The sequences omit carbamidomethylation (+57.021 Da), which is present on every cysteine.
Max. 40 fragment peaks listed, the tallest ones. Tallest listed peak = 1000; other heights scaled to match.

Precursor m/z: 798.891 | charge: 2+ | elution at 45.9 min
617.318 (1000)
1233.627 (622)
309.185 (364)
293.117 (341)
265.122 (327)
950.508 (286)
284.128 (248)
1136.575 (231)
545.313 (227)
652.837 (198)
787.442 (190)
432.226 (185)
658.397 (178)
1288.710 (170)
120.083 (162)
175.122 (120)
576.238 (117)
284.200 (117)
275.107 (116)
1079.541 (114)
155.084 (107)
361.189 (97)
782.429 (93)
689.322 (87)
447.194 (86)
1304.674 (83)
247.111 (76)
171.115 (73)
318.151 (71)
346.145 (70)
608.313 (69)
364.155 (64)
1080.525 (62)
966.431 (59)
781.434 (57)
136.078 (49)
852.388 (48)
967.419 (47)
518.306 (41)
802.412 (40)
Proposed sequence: EYAPGEYEIIAGER - near certain, 99%
Calculated mass: 1595.7468 Da; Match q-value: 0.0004; Protein: Nucleoid occlusion protein (noc, A0A2R8A4P8); Position in protein: 85-98; Species: Carnobacterium divergens
Explained peaks:
617.318 (1000) (y11++)
1233.627 (622) (y11)
309.185 (364) (?)
293.117 (341) (b2)
265.122 (327) (a2)
950.508 (286) (y8)
284.128 (248) (internal-PGE)
1136.575 (231) (y10)
545.313 (227) (y5)
652.837 (198) (y12++)
787.442 (190) (y7)
432.226 (185) (y4)
658.397 (178) (y6)
1288.710 (170) (?)
120.083 (162) (?)
175.122 (120) (y1)
576.238 (117) (internal-PGEYE)
284.200 (117) (?)
275.107 (116) (b2-H2O)
1079.541 (114) (?)
155.084 (107) (internal-PG)
361.189 (97) (y3)
782.429 (93) (?)
689.322 (87) (internal-PGEYEI)
447.194 (86) (internal-PGEY)
1304.674 (83) (y12)
247.111 (76) (?)
171.115 (73) (?)
318.151 (71) (?)
346.145 (70) (b3-H2O)
608.313 (69) (y11-H2O++)
364.155 (64) (b3)
1080.525 (62) (?)
966.431 (59) (?)
781.434 (57) (?)
136.078 (49) (Imm-Y)
852.388 (48) (?)
967.419 (47) (?)
518.306 (41) (?)
802.412 (40) (?)
Apparently also in the isolation window: AVLYAINGGVDEM(ox)TK, charge 2, m/z 798.91; its peaks: b2 (171.115), b3 (284.200), b5 (518.306), y8 (852.388), y9 (966.431)

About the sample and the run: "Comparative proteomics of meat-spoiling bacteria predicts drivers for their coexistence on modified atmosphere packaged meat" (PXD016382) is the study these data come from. The sample was digested using trypsin. The spectra come from Q Exactive HF-X, and fragmentation was by HCD.